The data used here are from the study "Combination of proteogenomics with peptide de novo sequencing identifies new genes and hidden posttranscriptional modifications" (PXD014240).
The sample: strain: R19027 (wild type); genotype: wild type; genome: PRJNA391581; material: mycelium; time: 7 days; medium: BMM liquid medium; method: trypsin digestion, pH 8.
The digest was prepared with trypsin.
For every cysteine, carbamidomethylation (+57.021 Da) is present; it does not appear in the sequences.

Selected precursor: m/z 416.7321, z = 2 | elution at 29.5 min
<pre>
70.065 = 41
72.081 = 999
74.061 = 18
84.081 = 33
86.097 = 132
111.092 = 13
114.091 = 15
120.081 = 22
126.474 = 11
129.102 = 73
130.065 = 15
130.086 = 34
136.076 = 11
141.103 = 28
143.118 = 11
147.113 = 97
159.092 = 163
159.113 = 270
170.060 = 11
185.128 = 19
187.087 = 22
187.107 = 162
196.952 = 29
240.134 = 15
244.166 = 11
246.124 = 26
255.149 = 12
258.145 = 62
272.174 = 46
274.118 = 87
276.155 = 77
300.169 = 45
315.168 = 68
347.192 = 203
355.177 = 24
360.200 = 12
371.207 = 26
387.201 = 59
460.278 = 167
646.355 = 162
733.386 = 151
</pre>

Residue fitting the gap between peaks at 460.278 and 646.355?
The match is tryptophan (W): gap 186.077, residue mass 186.079.

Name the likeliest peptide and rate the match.
* VSWLAEK: 99%

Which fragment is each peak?
72.081: imm(V)
159.113: a2
347.192: y3
460.278: y4
159.092: imm(W)
646.355: y5
187.107: b2
733.386: y6
86.097: imm(L/I)
147.113: y1
274.118: int SW
276.155: y2
129.102: y1-H2O
315.168: y5-NH3^2
258.145: y2-H2O
387.201: int SWL
272.174: int WL-CO
300.169: int WL
130.086: y1-NH3
84.081: imm(K-NH3)
246.124: int SW-CO
371.207: int WLA
355.177: b3-H2O
185.128: int LA

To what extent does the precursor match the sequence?
From the calculated m/z, 416.7318, an error of +0.7 ppm follows.

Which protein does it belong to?
COP9 signalosome complex subunit 2 (SMACR_01284, A0A8S8ZWB1), residues 373 to 379.

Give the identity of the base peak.
The ion observed at m/z 72.081 is imm(V). It represents the immonium ion of valine.

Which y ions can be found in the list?
y1, y2, y3, y4, y5 and y6.